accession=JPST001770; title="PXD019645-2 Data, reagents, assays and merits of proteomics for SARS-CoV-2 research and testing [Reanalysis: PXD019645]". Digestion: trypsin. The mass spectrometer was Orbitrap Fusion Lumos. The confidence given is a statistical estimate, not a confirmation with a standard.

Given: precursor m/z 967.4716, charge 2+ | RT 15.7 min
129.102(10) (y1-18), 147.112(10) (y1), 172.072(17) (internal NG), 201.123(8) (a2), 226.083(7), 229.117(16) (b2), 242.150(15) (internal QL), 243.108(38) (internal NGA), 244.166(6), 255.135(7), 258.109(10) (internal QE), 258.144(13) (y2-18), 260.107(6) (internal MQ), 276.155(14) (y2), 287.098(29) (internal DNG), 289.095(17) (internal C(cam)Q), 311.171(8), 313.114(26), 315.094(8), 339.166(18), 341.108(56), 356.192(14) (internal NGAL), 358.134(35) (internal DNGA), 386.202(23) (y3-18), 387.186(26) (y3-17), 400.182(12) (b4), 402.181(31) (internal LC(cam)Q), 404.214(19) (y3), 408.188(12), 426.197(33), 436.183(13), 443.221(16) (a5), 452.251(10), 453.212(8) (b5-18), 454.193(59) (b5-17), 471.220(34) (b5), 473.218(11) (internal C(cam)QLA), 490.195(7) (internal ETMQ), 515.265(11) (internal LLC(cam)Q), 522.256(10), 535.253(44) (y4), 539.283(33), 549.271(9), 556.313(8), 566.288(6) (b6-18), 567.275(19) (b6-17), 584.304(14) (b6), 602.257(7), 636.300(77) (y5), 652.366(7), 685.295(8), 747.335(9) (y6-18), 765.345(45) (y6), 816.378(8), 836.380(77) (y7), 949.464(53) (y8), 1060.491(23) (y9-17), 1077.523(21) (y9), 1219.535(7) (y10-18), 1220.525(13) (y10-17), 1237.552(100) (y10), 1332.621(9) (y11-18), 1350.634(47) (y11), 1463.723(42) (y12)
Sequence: LDNGALLC(cam)QLAETMQEK
Confidence in the match: 0.99
Runners-up: n/a
Modified residues: carbamidomethylation on C8 | Chemical formula: C80H136N22O29S2 | Mass error: +0.1 ppm | Neutral mass: 1932.929 Da